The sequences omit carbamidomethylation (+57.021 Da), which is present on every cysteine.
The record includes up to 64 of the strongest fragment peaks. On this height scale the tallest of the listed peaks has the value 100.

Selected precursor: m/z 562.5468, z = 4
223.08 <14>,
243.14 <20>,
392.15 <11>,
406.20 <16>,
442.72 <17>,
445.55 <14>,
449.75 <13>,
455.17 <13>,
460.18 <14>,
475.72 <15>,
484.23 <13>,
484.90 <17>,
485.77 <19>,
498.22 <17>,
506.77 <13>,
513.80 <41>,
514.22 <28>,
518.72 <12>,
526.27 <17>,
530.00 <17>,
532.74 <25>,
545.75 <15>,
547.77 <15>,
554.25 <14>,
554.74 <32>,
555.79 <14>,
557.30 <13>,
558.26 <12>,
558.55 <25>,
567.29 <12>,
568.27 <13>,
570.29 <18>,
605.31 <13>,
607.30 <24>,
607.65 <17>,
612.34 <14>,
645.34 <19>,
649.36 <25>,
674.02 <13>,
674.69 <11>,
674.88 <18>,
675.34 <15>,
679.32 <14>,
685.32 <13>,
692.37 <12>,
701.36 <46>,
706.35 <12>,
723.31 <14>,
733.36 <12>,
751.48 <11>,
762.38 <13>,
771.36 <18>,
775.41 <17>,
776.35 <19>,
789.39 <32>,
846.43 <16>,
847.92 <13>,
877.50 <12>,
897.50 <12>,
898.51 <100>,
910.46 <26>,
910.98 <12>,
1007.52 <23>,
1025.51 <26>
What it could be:
#1 INSLEILNKLEEKDMQSSR (90%)
Modified residues: none
Precursor error: +0.2 ppm
Matched intensity: 11%
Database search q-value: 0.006
Observed mass: 2246.158 Da
Order not shown by the fragments: I1-N2, S3-L4, L7-N8, K9-K13, D14-R19
Interpreted peaks: b5 (557.30), y15^3+ (607.30), y17^3+ (674.02), y6 (723.31), y13^2+ (789.39), b8 (897.50), y15^2+ (910.46)

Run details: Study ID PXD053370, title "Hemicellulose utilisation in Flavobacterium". The origin of the sample is Flavobacterium sp. F52. The protease here was trypsin. Measurements were performed with Orbitrap Fusion as the instrument.